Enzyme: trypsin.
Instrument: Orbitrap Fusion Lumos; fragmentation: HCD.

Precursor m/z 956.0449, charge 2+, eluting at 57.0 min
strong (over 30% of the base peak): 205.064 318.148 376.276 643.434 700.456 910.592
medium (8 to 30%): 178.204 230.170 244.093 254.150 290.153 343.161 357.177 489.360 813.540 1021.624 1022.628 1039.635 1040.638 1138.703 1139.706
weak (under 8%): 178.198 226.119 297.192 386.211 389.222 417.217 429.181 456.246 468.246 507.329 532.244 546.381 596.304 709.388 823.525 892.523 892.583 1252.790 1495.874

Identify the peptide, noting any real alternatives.
M(+15.99)GLVDQLVEPLGPGIK(+229.16)
Match probability: 0.99

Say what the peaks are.
910.592	y7+
700.456	y5+
643.434	y4+
318.148	b3+
376.276	y1+
205.064	b2+
1040.638	y8+ isotope
1022.628	y8-H2O+ isotope
230.170	intact tag
1039.635	y8+
1021.624	y8-H2O+
290.153	a3+
813.540	y6+
244.093	int DQ
1138.703	y9+
254.150	b3-CH4SO+
357.177	int DQL
489.360	y2+
343.161	int VDQ
417.217	b4+
546.381	y3+
456.246	int LVDQ
532.244	b5+
709.388	b7-CH4SO+
389.222	a4+
468.246	b5-CH4SO+
596.304	b6-CH4SO+

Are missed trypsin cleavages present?
The peptide contains none.